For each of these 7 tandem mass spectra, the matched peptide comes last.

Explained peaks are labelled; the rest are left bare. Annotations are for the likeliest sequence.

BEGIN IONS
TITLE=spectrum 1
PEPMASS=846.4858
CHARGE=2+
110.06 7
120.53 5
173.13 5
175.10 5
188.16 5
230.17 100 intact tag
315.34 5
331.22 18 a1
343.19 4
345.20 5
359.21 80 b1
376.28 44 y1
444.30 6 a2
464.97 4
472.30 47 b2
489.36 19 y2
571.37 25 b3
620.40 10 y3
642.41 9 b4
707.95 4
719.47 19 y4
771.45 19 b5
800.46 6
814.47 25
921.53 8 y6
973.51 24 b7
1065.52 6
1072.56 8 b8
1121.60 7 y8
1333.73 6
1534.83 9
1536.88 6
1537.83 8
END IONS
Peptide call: (tmt)-EIVAESDVMLK(tmt)
ID confidence: firm
Molecular formula: C69[13C]8H132N14[15N]2O23S
Monoisotopic mass: 1690.9581 Da
Share of listed intensity explained: 79%
From protein: Cytosolic 5'-nucleotidase 3A (NT5C3A, Q9H0P0)

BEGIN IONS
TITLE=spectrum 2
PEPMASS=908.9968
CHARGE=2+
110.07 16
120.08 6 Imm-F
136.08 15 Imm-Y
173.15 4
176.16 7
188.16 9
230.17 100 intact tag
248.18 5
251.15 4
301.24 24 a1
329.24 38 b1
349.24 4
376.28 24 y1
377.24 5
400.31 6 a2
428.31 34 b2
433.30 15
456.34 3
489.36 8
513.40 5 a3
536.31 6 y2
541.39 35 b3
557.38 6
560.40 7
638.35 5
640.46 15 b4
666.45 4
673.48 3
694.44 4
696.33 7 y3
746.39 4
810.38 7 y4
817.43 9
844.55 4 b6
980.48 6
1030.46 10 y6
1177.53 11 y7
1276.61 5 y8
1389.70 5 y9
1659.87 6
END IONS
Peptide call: (tmt)-VVLVFGYNC(cam)C(cam)K(tmt)
ID confidence: firm
Molecular formula: C77[13C]8H135N17[15N]2O20S2
Monoisotopic mass: 1815.9781 Da
Share of listed intensity explained: 73%
From protein: F-box only protein 22 (FBXO22, Q8NEZ5)

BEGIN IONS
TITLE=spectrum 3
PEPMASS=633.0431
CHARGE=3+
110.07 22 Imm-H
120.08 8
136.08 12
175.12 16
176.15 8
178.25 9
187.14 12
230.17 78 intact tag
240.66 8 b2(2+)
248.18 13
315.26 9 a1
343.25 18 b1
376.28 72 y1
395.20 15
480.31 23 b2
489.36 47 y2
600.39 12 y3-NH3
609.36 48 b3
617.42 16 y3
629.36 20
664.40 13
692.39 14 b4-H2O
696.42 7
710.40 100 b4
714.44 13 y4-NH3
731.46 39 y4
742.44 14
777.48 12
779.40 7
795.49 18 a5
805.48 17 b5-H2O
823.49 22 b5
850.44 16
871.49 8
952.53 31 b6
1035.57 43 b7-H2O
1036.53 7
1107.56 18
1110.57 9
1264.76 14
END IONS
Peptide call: (tmt)-IHETIETINQLK(tmt)
ID confidence: firm
Molecular formula: C79[13C]8H147N19[15N]2O25
Monoisotopic mass: 1896.1086 Da
Share of listed intensity explained: 73%
From protein: SWI/SNF-related matrix-associated actin-dependent regulator of chromatin subfamily D member 1 (SMARCD1, Q96GM5)

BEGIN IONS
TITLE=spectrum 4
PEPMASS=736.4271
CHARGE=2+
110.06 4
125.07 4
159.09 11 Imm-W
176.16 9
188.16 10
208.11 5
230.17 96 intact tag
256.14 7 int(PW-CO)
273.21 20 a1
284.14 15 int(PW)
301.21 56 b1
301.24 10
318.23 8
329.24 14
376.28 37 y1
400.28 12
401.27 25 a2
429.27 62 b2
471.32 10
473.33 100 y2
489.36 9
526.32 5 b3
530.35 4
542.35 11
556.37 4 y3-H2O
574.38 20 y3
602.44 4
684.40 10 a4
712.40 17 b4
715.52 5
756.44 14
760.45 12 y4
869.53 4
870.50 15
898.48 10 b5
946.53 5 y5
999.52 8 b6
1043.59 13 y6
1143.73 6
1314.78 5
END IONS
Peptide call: (tmt)-AQPWWTPK(tmt)
ID confidence: firm
Molecular formula: C66[13C]8H108N14[15N]2O15
Monoisotopic mass: 1470.8389 Da
Share of listed intensity explained: 76%
From protein: Aspartyl/asparaginyl beta-hydroxylase (ASPH, Q12797)

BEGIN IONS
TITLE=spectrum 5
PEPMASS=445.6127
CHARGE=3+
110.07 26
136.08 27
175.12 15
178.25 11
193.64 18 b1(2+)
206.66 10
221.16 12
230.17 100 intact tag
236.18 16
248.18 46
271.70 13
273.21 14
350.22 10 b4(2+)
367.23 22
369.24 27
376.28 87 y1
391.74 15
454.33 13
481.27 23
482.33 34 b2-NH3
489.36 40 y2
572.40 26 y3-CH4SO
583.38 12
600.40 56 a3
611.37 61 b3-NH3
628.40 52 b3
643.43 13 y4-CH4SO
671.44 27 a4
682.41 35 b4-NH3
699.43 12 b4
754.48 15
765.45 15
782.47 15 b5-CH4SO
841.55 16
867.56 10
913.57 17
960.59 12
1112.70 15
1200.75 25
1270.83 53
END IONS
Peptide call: (tmt)-RLEAM(ox)LK(tmt)
ID confidence: firm
Molecular formula: C53[13C]8H109N13[15N]2O15S
Monoisotopic mass: 1333.8157 Da
Share of listed intensity explained: 55%
From protein: Kinectin (KTN1, Q86UP2)

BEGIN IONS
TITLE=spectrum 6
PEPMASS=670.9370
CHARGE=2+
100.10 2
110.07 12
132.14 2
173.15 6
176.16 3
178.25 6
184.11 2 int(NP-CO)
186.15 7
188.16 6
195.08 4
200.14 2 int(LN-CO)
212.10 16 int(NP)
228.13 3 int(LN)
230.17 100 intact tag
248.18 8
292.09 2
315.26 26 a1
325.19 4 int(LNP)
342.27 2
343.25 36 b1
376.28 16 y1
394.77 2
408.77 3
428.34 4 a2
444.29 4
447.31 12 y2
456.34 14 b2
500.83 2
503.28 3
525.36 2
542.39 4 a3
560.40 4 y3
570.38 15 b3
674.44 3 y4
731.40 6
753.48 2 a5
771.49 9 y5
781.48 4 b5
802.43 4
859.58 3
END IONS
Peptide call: (tmt)-LLNPNIAK(tmt)
ID confidence: firm
Molecular formula: C56[13C]8H111N13[15N]2O15
Monoisotopic mass: 1339.8593 Da
Share of listed intensity explained: 76%
From protein: Uridine phosphorylase 1 (UPP1, Q16831)

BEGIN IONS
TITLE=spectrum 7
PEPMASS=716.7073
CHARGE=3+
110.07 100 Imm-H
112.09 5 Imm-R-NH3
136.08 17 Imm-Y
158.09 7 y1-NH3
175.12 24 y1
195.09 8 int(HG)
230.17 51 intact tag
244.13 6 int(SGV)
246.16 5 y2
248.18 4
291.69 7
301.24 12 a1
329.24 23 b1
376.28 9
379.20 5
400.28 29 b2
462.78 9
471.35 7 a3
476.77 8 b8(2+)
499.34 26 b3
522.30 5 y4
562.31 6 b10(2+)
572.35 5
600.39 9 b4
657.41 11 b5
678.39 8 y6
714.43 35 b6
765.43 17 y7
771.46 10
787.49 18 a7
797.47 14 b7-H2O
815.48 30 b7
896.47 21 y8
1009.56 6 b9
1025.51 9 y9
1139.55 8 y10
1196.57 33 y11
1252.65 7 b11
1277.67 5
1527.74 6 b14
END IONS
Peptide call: (tmt)-VAVTGGTHGNEMSGVYLAR
ID confidence: firm
Molecular formula: C89[13C]4H151N26[15N]O29S
Monoisotopic mass: 2147.0996 Da
Share of listed intensity explained: 91%
From protein: N-acyl-aromatic-L-amino acid amidohydrolase (carboxylate-forming) (ACY3, Q96HD9)

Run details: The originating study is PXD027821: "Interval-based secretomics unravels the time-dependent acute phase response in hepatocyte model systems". The sample under study is from Homo sapiens. The study measures time-resolved protein secretion of the hepatocyte cell lines HepG2 and HepaRG after acute-phase stimulation with IL1b or IL6, using short serum-free collection windows over several days. It also tests ADAM and matrix metalloprotease inhibitors, such as TAPI-0, for their effect on cell surface shedding. Samples were multiplexed with TMT labels. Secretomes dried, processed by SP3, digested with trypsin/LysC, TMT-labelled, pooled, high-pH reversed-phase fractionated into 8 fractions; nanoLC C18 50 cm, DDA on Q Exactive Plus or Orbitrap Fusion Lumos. The protease used was trypsin.